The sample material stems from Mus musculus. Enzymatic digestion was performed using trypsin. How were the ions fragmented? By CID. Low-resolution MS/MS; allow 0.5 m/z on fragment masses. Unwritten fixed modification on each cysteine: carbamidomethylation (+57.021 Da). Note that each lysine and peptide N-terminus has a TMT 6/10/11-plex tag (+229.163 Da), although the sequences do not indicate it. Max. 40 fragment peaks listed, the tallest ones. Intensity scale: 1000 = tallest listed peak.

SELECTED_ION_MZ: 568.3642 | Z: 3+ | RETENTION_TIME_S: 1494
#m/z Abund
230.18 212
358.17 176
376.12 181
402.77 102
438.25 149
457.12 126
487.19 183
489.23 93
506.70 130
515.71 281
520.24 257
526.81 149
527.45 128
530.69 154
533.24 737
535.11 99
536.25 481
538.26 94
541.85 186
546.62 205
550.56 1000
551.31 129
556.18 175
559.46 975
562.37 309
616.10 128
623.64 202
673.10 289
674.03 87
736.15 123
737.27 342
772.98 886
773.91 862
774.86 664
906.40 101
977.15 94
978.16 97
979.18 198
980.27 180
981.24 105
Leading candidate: QVVSGQAAKK 90%
Chemical formula: C67[13C]12H138N17[15N]3O20; Theoretical neutral mass: 1702.0710 Da; Precursor error: -0.1 ppm; Matched intensity: 15%; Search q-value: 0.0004; Protein: Microtubule-associated protein 6 (Map6, Q7TSJ2); Taxon: Mus musculus
Peaks accounted for: {"precursor-H2O^3": 562.37, "y8^2": 623.64, "y1": 376.12, "b1 or y1-H2O": 358.17, "b3": 556.18, "y6^2": 530.69, "y4^2": 438.25, "b2": 457.12, "y3^2": 402.77, "b3-H2O": 538.26}